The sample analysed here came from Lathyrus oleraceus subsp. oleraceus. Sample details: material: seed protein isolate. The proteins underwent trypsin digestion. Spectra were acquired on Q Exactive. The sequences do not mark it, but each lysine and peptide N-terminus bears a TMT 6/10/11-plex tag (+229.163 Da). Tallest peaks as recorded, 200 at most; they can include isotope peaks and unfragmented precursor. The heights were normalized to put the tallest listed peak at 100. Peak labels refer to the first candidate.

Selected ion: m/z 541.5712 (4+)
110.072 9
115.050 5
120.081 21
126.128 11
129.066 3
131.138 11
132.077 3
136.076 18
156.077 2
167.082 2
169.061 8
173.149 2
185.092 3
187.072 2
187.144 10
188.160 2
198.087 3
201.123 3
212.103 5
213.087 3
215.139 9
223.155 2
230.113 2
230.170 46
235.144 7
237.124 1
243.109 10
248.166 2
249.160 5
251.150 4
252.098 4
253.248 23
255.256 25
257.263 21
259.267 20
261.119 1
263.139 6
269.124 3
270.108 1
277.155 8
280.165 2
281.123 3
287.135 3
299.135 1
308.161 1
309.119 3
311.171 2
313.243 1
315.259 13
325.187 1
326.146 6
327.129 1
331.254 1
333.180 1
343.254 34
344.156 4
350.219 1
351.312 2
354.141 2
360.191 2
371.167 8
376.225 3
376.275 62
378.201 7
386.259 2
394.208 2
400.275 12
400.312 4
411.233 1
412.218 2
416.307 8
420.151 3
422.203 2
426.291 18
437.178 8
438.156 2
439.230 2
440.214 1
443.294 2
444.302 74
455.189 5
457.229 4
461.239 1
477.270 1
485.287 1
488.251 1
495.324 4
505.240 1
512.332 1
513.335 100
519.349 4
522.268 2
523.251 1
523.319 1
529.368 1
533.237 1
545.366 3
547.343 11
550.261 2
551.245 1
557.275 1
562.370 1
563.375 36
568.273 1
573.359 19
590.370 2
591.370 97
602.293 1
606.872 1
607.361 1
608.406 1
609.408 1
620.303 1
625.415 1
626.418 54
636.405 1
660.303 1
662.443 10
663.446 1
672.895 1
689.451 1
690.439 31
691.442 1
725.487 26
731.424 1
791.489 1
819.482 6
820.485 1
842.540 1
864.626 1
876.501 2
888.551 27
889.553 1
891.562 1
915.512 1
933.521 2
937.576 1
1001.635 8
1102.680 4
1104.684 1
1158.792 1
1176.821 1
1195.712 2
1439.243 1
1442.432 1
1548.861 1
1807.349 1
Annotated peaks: y1 at 376.28, y2 at 513.34, y3 at 626.42, y4 at 725.49, y5 at 888.55, y6 at 1001.64, y7 at 1102.68, y10 2+ at 672.90, b1 at 343.25, b2 at 444.30, b3 at 591.37, b4 at 690.44, b5 at 819.48, b6 at 876.50, b7 at 933.52, y2-H2O at 495.32, y3-H2O at 608.41, y8-H2O 2+ at 606.87, y8-NH3 2+ at 607.36, b2-H2O at 426.29, b3-H2O at 573.36, b7-H2O at 915.51, a1 at 315.26, a2 at 416.31, a3 at 563.38, a4 at 662.44, a5 at 791.49, GG internal at 115.05, EG-H2O internal at 169.06, EG internal at 187.07, TL-CO internal at 187.14, QT-H2O internal at 212.10, TL internal at 215.14, LH-CO internal at 223.16, QT internal at 230.11, YV-CO internal at 235.14, GGQ internal at 243.11, LY-CO internal at 249.16, LH internal at 251.15, YV internal at 263.14, GQT-H2O internal at 269.12, LY internal at 277.16, GQT internal at 287.14, GGQT internal at 344.16, VLH internal at 350.22, TLY-H2O internal at 360.19, LYV internal at 376.23, TLY internal at 378.20, TLYV internal at 477.27, immonium H at 110.07, immonium F at 120.08, immonium Y at 136.08, intact tag at 230.17, tag reporter at 126.13, tag reporter at 131.14, y3-H2O isotope at 609.41, a4 isotope at 663.45, b4 isotope at 691.44, b5 isotope at 820.49, y5 isotope at 889.55
Peptide matches:
1. LTFVEGGQTLYVLHK, almost certain
PTMs: only the fixed ones
Molecular formula: C96[13C]8H165N21[15N]2O26
Mass error: +2.4 ppm
Matched intensity: 77%
Backbone bonds with an ion: 14 of 14
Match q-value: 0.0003
Observed mass: 2162.256 Da